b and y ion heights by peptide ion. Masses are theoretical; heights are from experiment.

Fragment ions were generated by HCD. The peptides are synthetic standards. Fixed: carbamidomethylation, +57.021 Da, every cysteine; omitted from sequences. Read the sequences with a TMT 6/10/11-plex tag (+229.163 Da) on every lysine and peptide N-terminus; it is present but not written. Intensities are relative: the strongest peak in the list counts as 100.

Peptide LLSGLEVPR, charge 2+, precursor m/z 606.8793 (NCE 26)
    175.119 : 13 <y_1>
    272.172 : 22 <y_2>
    343.254 : 39 <b_1>
    371.240 : 81 <y_3>
    456.338 : 24 <b_2>
    500.283 : 2 <y_4>
    543.370 : 9 <b_3>
    600.392 : 6 <b_4>
    613.367 : 3 <y_5>
    670.388 : 12 <y_6>
    713.476 : 11 <b_5>
    757.420 : 29 <y_7>
    842.518 : 100 <b_6>
    870.504 : 49 <y_8>
    941.587 : 57 <b_7>
    1038.640 : 5 <b_8>

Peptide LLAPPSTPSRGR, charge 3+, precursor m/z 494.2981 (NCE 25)
    175.119 : 4 <y_1>
    232.140 : 2 <y_2>
    286.667 : 23 <y_5 2+>
    337.191 : 7 <y_6 2+>
    343.254 : 18 <b_1>
    429.233 : 5 <y_8 2+>
    456.338 : 20 <b_2>
    475.274 : 7 <y_4>
    477.759 : 37 <y_9 2+>
    513.278 : 16 <y_10 2+>
    527.375 : 100 <b_3>
    569.820 : 25 <y_11 2+>
    572.326 : 29 <y_5>
    625.377 : 4 <b_10 2+>
    653.888 : 6 <b_11 2+>
    673.374 : 5 <y_6>
    760.406 : 6 <y_7>
    808.513 : 7 <b_6>
    857.459 : 11 <y_8>
    909.561 : 7 <b_7>
    954.512 : 6 <y_9>

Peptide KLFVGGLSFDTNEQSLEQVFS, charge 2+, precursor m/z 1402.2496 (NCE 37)
    253.118 : 8 <y_2>
    587.428 : 54 <b_1>
    700.512 : 33 <b_2>
    761.955 : 100 <b_10 2+>
    812.479 : 24 <b_11 2+>
    847.581 : 51 <b_3>
    869.501 : 40 <b_12 2+>
    934.022 : 82 <b_13 2+>
    946.649 : 56 <b_4>
    998.051 : 42 <b_14 2+>
    1003.670 : 17 <b_5>
    1041.567 : 39 <b_15 2+>
    1060.692 : 23 <b_6>
    1098.109 : 8 <b_16 2+>
    1162.631 : 15 <b_17 2+>
    1173.776 : 34 <b_7>
    1226.660 : 5 <b_18 2+>
    1260.808 : 23 <b_8>
    1407.876 : 11 <b_9>
    1522.903 : 23 <b_10>
    1623.951 : 4 <b_11>
    1737.994 : 5 <b_12>

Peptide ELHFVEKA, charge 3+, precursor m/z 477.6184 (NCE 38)
    305.182 : 81 <b_3 2+>
    359.213 : 39 <b_1>
    378.716 : 19 <b_4 2+>
    428.250 : 3 <b_5 2+>
    447.313 : 37 <y_2>
    472.297 : 100 <b_2>
    480.279 : 2 <y_6 2+>
    492.771 : 4 <b_6 2+>
    576.355 : 67 <y_3>
    609.356 : 69 <b_3>
    675.424 : 45 <y_4>
    756.424 : 5 <b_4>
    822.492 : 14 <y_5>

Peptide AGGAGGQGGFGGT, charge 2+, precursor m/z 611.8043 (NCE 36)
    120.066 : 13 <y_1>
    177.087 : 7 <y_2>
    301.207 : 12 <b_1>
    358.229 : 8 <b_2>
    381.177 : 5 <y_4>
    415.250 : 13 <b_3>
    486.287 : 39 <b_4>
    543.309 : 35 <b_5>
    600.330 : 38 <b_6>
    728.389 : 42 <b_7>
    785.410 : 27 <b_8>
    842.432 : 100 <b_9>
    989.500 : 14 <b_10>
    1046.522 : 7 <b_11>

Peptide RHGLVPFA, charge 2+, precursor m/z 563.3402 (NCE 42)
    237.123 : 64 <y_2>
    334.176 : 62 <y_3>
    347.222 : 100 <b_4 2+>
    386.271 : 40 <b_1>
    396.756 : 60 <b_5 2+>
    445.282 : 42 <b_6 2+>
    518.816 : 4 <b_7 2+>
    523.330 : 3 <b_2>
    580.352 : 24 <b_3>
    693.436 : 78 <b_4>
    792.504 : 35 <b_5>

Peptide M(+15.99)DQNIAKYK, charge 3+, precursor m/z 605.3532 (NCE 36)
    376.276 : 47 <y_1>
    377.206 : 9 <b_1>
    448.802 : 24 <y_3 2+>
    484.321 : 38 <y_4 2+>
    492.233 : 18 <b_2>
    539.339 : 57 <y_2>
    540.863 : 23 <y_5 2+>
    597.884 : 23 <y_6 2+>
    620.291 : 4 <b_3>
    638.360 : 10 <b_7 2+>
    661.913 : 100 <y_7 2+>
    719.427 : 69 <y_8 2+>
    734.334 : 13 <b_4>
    847.418 : 5 <b_5>
    896.597 : 17 <y_3>
    918.455 : 3 <b_6>
    967.634 : 32 <y_4>
    1080.718 : 5 <y_5>
    1194.761 : 4 <y_6>

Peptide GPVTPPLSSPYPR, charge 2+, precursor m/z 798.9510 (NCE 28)
    175.119 : 8 <y_1>
    272.172 : 8 <y_2>
    287.192 : 64 <b_1>
    483.313 : 40 <b_3>
    507.274 : 11 <y_9 2+>
    532.288 : 11 <y_4>
    584.361 : 100 <b_4>
    619.320 : 5 <y_5>
    891.550 : 4 <b_7>
    916.489 : 11 <y_8>
    978.582 : 11 <b_8>
    1013.541 : 82 <y_9>
    1065.614 : 16 <b_9>
    1114.589 : 19 <y_10>
    1310.710 : 18 <y_12>
    1325.730 : 10 <b_11>

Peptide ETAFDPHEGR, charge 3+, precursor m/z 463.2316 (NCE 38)
    175.119 : 8 <y_1>
    232.140 : 24 <y_2>
    249.625 : 100 <y_4 2+>
    298.151 : 65 <y_5 2+>
    359.213 : 20 <b_1>
    361.183 : 57 <y_3>
    460.260 : 23 <b_2>
    498.242 : 60 <y_4>
    531.298 : 42 <b_3>
    595.295 : 28 <y_5>
    678.366 : 12 <b_4>
    710.322 : 1 <y_6>
    793.393 : 54 <b_5>

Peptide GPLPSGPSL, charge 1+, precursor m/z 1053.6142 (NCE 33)
    287.192 : 17 <b_1>
    316.187 : 7 <y_3>
    373.208 : 6 <y_4>
    384.244 : 11 <b_2>
    460.240 : 3 <y_5>
    497.328 : 100 <b_3>
    557.293 : 38 <y_6>
    594.381 : 3 <b_4>
    670.377 : 2 <y_7>
    681.413 : 19 <b_5>
    738.435 : 16 <b_6>
    767.430 : 5 <y_8>
    922.520 : 5 <b_8>